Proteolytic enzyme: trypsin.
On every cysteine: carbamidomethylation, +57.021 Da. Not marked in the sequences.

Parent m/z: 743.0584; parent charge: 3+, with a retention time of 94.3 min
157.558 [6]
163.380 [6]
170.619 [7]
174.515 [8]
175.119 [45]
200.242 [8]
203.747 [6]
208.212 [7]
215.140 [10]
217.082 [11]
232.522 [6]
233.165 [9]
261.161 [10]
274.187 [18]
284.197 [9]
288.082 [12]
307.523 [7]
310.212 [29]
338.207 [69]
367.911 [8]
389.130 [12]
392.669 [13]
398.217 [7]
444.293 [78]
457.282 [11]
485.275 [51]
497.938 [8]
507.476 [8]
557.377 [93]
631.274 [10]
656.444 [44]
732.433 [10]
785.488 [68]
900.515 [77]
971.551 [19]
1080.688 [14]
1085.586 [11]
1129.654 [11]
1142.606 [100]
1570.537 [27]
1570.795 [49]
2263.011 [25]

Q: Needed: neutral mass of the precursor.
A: 2226.153 Da, i.e. (m/z − 1.00728) × 3.

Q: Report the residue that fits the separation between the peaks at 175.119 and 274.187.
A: The interval measures 99.068 and matches valine (V), residue mass 99.068.

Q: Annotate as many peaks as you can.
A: 175.119 = y1+ +R; 274.187 = y2+ +V; 444.293 = y4+ +GL; 557.377 = y5+ +I; 656.444 = y6+ +V; 785.488 = y7+ +E; 900.515 = y8+ +D; 971.551 = y9+ +A; 1085.586 = y10+ +N; 1142.606 = y11+ +G; 338.207 = b3+ +(pyro)-QII; 485.275 = b4+ +F; 310.212 = a3+; 457.282 = a4+; 215.140 = internal LT; 217.082 = internal TD; 233.165 = internal IF-CO; 261.161 = internal IF; 284.197 = internal IGL; 288.082 = internal DGD; 389.130 = internal TDGD

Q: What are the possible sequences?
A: (pyro)-QIIFLTDGDVGNADEVIGLVR (prob. 99%)